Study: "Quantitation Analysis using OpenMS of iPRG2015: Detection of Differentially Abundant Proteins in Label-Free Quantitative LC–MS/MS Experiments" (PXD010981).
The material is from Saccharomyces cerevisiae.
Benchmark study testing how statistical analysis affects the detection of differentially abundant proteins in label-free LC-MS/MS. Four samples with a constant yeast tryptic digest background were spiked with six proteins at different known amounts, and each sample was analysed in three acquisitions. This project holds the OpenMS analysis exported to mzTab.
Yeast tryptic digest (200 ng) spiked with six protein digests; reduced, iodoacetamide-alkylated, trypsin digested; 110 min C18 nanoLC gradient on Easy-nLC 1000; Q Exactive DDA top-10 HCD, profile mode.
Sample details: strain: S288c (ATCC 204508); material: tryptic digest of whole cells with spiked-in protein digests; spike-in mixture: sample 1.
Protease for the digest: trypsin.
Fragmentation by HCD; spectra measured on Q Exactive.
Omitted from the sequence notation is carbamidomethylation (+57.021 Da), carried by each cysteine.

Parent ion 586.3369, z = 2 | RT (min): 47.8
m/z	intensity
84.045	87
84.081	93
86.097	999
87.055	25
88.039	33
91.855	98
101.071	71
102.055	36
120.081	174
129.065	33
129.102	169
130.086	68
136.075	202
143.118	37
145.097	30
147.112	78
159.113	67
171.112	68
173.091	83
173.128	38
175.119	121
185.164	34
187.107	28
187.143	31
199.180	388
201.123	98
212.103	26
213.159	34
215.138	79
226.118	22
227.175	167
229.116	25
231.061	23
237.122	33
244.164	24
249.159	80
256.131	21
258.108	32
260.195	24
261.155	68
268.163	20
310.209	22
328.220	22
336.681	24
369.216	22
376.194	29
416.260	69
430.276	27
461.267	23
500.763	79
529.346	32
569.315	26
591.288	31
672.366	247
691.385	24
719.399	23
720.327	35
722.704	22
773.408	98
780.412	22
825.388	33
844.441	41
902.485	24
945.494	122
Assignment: LLTATPNSINK
Posterior probability: 0.99
Modified residues: none | Calculated monoisotopic mass: 1170.6608 Da | Cleavages seen: 7 of 10 | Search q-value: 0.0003 | Taxon: Saccharomyces cerevisiae | Residues whose order the peaks leave open: P6-N7, S8-I9
Marked peaks: 84.081 [imm. K-NH3] | 86.097 [imm. L/I] | 87.055 [imm. N] | 129.102 [y1-H2O+] | 130.086 [y1-NH3+] | 145.097 [int TA-CO] | 147.112 [y1+] | 173.091 [int TA] | 173.128 [int SI-CO] | 187.143 [int LT-CO] | 199.180 [a2+] | 201.123 [int SI] | 212.103 [int PN] | 215.138 [int LT] | 227.175 [b2+] | 261.155 [y2+] | 310.209 [b3-H2O+] | 328.220 [b3+] | 336.681 [y6++] | 461.267 [y4+] | 672.366 [y6+] | 773.408 [y7+] | 780.412 [b8-H2O+] | 844.441 [y8+] | 945.494 [y9+]